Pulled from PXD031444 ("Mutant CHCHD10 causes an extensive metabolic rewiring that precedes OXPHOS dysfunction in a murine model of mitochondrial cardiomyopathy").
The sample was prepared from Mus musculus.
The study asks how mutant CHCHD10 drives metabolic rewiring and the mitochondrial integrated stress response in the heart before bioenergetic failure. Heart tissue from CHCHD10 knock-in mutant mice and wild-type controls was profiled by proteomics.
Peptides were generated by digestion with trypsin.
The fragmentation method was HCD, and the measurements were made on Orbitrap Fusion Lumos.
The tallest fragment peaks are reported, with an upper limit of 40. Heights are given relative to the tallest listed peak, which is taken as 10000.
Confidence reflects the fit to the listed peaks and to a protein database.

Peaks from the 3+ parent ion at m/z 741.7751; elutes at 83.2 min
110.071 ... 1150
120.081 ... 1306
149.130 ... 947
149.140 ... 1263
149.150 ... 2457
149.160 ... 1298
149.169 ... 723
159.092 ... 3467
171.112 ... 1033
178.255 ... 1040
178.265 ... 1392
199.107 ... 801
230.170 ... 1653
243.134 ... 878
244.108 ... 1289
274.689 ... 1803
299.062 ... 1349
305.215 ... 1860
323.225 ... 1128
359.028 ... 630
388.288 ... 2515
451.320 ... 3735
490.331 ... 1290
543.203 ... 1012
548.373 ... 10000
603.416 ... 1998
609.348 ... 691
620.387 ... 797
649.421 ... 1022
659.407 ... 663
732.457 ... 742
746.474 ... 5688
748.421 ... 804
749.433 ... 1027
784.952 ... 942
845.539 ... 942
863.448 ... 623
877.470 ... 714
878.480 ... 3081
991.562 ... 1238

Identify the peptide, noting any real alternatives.
1. IGK[TMTpro]LEGWELFPTPK[TMTpro] [99%]

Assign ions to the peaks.
y1 +K[TMTpro] (451.320) | y2 +P (548.373) | y2^2+ (274.689) | y3 +T (649.421) | y4 +P (746.474) | b2 +IG (171.112) | b3 +K[TMTpro] (603.416) | b5 +LE (845.539) | b8^2+ +GWE (609.348) | b13-NH3^2+ (878.480) | int. PT (199.107) | int. LE (243.134) | int. GW (244.108) | int. GK[TMTpro] (490.331) | int. GK[TMTpro]LE (732.457) | Imm-F (120.081) | Imm-W (159.092) | whole tag (305.215)

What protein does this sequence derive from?
NADH dehydrogenase [ubiquinone] 1 alpha subcomplex subunit 11 (Ndufa11, Q9D8B4), residues 127 to 140.

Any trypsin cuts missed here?
Count: 1. Location: after K3.

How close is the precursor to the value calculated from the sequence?
Theory gives m/z 741.7726; the error is then +3.3 ppm.

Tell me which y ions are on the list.
y1, y2, y3 and y4.